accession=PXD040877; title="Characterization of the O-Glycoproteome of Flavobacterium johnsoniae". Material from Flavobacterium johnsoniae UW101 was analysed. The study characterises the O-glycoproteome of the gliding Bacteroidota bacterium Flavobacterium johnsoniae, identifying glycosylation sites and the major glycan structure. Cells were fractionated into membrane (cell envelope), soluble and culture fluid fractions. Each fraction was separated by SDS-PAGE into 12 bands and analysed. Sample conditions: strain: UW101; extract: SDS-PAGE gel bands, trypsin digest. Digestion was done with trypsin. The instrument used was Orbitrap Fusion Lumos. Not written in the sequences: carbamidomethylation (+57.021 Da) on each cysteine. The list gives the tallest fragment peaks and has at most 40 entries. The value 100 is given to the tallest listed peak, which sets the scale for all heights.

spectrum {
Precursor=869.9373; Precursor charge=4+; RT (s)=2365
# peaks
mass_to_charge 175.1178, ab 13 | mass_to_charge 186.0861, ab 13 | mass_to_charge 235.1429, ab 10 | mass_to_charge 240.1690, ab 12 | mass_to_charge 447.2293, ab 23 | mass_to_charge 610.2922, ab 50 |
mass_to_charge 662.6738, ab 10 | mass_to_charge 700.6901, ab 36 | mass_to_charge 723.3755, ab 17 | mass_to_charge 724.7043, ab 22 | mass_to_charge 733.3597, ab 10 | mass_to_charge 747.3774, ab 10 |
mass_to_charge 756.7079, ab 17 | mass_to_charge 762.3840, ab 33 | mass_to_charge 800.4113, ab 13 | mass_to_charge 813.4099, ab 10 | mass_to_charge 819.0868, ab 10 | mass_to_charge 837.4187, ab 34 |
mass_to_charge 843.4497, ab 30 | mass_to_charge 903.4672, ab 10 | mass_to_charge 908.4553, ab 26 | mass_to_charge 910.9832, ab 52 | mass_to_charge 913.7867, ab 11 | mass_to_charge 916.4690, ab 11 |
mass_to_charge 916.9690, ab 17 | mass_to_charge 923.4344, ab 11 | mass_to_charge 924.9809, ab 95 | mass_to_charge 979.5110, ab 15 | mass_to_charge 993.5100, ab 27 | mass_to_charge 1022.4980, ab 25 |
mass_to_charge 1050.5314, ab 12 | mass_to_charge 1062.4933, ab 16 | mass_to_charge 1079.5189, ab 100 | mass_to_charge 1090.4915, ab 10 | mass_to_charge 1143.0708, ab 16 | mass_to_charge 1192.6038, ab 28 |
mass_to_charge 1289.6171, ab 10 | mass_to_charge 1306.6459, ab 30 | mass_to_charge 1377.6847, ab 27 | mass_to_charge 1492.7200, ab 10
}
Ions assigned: none
Putative peptide: unidentified
Precursor neutral mass: 3475.720 Da